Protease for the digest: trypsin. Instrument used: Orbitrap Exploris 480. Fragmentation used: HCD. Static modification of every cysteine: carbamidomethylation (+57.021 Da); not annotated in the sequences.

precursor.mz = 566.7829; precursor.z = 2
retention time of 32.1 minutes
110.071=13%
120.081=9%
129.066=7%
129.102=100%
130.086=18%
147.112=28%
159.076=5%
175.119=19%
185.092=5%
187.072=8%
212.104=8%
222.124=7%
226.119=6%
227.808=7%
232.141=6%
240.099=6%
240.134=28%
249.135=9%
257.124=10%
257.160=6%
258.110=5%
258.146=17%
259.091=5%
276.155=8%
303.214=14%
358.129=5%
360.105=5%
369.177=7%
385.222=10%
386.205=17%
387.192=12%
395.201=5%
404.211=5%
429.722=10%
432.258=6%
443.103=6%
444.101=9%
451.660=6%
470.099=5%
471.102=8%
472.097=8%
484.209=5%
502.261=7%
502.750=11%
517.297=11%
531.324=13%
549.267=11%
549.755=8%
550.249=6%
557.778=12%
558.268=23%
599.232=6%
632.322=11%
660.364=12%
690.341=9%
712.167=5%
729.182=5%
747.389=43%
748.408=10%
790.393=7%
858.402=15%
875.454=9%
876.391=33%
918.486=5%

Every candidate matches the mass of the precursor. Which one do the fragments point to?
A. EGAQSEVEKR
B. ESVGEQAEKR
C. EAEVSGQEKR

EGAQSEVEKR, listed as A. Matched ions (b and y): 10 for A, 4 for B and 4 for C.

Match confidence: almost certain
Fragment assignments:
a2: 159.08
y1: 175.12
b2: 187.07
b3-H2O: 240.10
internal GAQ: 257.12
b3: 258.11
y2: 303.21
y7-NH3++: 429.72
y3: 432.26
y9++: 502.26
y4: 531.32
prec-H2O++: 557.78
prec-NH3++: 558.27
y5: 660.36
y6: 747.39
y7: 875.45